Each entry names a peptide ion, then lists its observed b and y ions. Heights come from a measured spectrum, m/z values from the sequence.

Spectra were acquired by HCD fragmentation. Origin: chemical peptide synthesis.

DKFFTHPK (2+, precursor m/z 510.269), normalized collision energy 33
147.113  100 "y1" | 244.129  17 "b2" | 244.166  25 "y2" | 391.198  27 "b3" | 452.756  13 "y7(2+)"
482.272  12 "y4" | 629.341  28 "y5" | 776.409  46 "y6"

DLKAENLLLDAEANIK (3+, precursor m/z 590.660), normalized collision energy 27
147.113  2 "y1" | 229.118  10 "b2" | 260.197  2 "y2" | 323.182  1 "y6(2+)" | 336.172  4 "b6(2+)"
357.213  3 "b3" | 374.240  5 "y3" | 380.695  1 "y7(2+)" | 392.714  14 "b7(2+)" | 437.237  11 "y8(2+)"
445.277  15 "y4" | 449.256  10 "b8(2+)" | 493.779  2 "y9(2+)" | 505.798  2 "b9(2+)" | 557.293  6 "b5"
563.311  2 "b10(2+)" | 574.320  20 "y5" | 598.830  1 "b11(2+)" | 645.357  34 "y6" | 663.351  1 "b12(2+)"
671.336  37 "b6" | 698.870  1 "b13(2+)" | 760.384  100 "y7" | 771.430  2 "y14(2+)" | 784.420  88 "b7"
812.433  1 "b15(2+)" | 873.468  90 "y8" | 897.504  33 "b8" | 986.552  8 "y9" | 1010.588  2 "b9"
1125.615  2 "b10" | 1196.652  1 "b11"

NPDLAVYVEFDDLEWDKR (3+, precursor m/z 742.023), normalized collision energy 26
175.119  5 "y1" | 212.103  32 "b2" | 302.664  1 "y4(2+)" | 303.214  24 "y2" | 327.130  11 "b3"
367.185  1 "y5(2+)" | 418.241  5 "y3" | 423.727  6 "y6(2+)" | 440.214  20 "b4" | 481.241  7 "y7(2+)"
511.251  14 "b5" | 538.754  3 "y8(2+)" | 604.320  11 "y4" | 610.320  11 "b6" | 612.288  11 "y9(2+)"
676.810  19 "y10(2+)" | 726.344  39 "y11(2+)" | 733.363  14 "y5" | 773.383  6 "b7" | 807.875  100 "y12(2+)"
846.447  7 "y6" | 857.410  82 "y13(2+)" | 872.451  4 "b8" | 892.928  96 "y14(2+)" | 949.470  43 "y15(2+)"
961.474  8 "y7" | 1001.494  4 "b9" | 1006.984  30 "y16(2+)" | 1055.510  5 "y17(2+)" | 1076.501  8 "y8"
1223.569  10 "y9" | 1352.612  7 "y10" | 1378.616  1 "b12" | 1451.680  2 "y11" | 1614.743  1 "y12"

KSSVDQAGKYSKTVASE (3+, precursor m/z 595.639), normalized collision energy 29
148.060  45 "y1" | 235.092  52 "y2" | 306.130  15 "y3" | 402.235  6 "b4" | 405.198  6 "y4"
517.262  17 "b5" | 535.280  7 "y10(2+)" | 570.798  7 "y11(2+)" | 576.288  11 "b11(2+)" | 634.828  15 "y12(2+)"
640.336  13 "b12(2+)" | 645.320  8 "b6" | 690.859  8 "b13(2+)" | 692.341  9 "y13(2+)" | 721.373  14 "y7"
740.394  20 "b14(2+)" | 741.875  8 "y14(2+)" | 773.379  10 "b8" | 775.912  25 "b15(2+)" | 785.391  26 "y15(2+)"
819.428  12 "b16(2+)" | 828.907  100 "y16(2+)" | 884.436  28 "y8" | 1069.552  13 "y10"

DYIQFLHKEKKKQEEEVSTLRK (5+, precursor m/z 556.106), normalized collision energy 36
147.113  8 "y1" | 202.131  1 "y5(3+)" | 208.653  2 "y3(2+)" | 259.176  7 "y4(2+)" | 279.098  50 "b2"
302.692  23 "y5(2+)" | 303.214  3 "y2" | 352.227  11 "y6(2+)" | 392.182  5 "b3" | 416.298  19 "y3"
416.748  3 "y7(2+)" | 481.269  6 "y8(2+)" | 492.279  2 "y12(3+)" | 517.346  36 "y4" | 534.977  5 "y13(3+)"
577.992  2 "y14(3+)" | 604.378  100 "y5" | 609.820  4 "y10(2+)" | 620.690  9 "y15(3+)" | 666.376  29 "y16(3+)"
673.867  9 "y11(2+)" | 692.025  2 "b16(3+)" | 703.446  22 "y6" | 704.071  12 "y17(3+)" | 737.915  7 "y12(2+)"
753.094  38 "y18(3+)" | 795.780  13 "y19(3+)" | 801.962  5 "y13(2+)" | 825.436  3 "b20(3+)" | 832.489  11 "y7"
866.484  9 "y14(2+)" | 930.531  7 "y15(2+)" | 961.531  5 "y8" | 999.061  4 "y16(2+)" | 1090.574  3 "y9"
1218.632  2 "y10"

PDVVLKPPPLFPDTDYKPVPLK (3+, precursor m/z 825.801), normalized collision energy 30
147.113  23 "y1" | 213.087  76 "b2" | 260.197  4 "y2" | 312.155  81 "b3" | 357.250  61 "y3"
411.224  56 "b4" | 423.758  5 "b8(2+)" | 472.284  7 "b9(2+)" | 524.308  44 "b5" | 528.826  11 "b10(2+)"
530.805  17 "y9(2+)" | 602.360  14 "b11(2+)" | 636.845  83 "y11(2+)" | 652.403  20 "b6" | 681.466  5 "y6"
708.400  6 "b13(2+)" | 710.380  35 "y12(2+)" | 815.448  20 "y14(2+)" | 816.438  8 "b15(2+)" | 844.529  14 "y7"
912.501  100 "y16(2+)" | 959.556  20 "y8" | 976.548  13 "y17(2+)" | 1033.090  9 "y18(2+)" | 1056.645  17 "b10"
1060.604  25 "y9" | 1082.625  6 "y19(2+)" | 1175.631  13 "y10" | 1203.714  29 "b11" | 1272.683  67 "y11"
1419.752  8 "y12"